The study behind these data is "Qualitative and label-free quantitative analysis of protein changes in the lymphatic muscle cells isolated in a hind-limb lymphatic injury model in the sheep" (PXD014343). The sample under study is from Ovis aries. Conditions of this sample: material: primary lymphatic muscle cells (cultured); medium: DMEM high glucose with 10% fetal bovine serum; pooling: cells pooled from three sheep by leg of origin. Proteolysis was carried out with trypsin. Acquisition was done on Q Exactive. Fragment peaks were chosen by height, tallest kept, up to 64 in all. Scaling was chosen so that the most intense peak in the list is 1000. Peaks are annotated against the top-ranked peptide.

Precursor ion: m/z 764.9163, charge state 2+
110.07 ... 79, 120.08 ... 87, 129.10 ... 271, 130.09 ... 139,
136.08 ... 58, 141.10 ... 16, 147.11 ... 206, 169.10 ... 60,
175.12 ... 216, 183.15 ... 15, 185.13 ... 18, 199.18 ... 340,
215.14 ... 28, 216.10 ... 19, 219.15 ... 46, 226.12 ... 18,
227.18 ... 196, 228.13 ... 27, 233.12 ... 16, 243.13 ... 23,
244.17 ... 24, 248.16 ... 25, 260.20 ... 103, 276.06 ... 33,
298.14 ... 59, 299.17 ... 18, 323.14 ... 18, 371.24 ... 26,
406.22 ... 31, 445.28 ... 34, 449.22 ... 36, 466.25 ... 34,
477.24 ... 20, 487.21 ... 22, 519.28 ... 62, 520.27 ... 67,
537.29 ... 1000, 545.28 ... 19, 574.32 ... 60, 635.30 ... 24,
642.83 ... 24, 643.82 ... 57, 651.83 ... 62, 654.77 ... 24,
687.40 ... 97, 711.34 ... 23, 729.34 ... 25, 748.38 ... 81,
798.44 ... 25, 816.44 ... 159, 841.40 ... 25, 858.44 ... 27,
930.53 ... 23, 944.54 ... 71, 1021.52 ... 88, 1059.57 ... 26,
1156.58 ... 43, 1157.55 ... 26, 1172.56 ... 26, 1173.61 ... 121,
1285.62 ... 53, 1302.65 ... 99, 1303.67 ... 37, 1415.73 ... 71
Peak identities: {"129.10": "y1-H2O", "130.09": "y1-NH3", "147.11": "y1", "199.18": "a2", "227.18": "b2", "260.20": "y2", "299.17": "int NAL", "445.28": "y4", "487.21": "int EDNK", "574.32": "y5", "642.83": "y11-H2O^2+", "651.83": "y11^2+", "687.40": "y6", "798.44": "y7-H2O", "816.44": "y7", "944.54": "y8", "1156.58": "y10-NH3", "1173.61": "y10", "1285.62": "y11-NH3", "1302.65": "y11", "1415.73": "y12"}
Ranking:
1. ILEDNKELENALK - 98%
Modified residues: none | Molecular formula: C66H113N17O24 | Calculated monoisotopic mass: 1527.8144 Da | Precursor error: +2.4 ppm | Share of listed intensity explained: 45% | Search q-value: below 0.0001 | Observed mass: 1527.818 Da | Order not shown by the fragments: D4-N5, N10-A11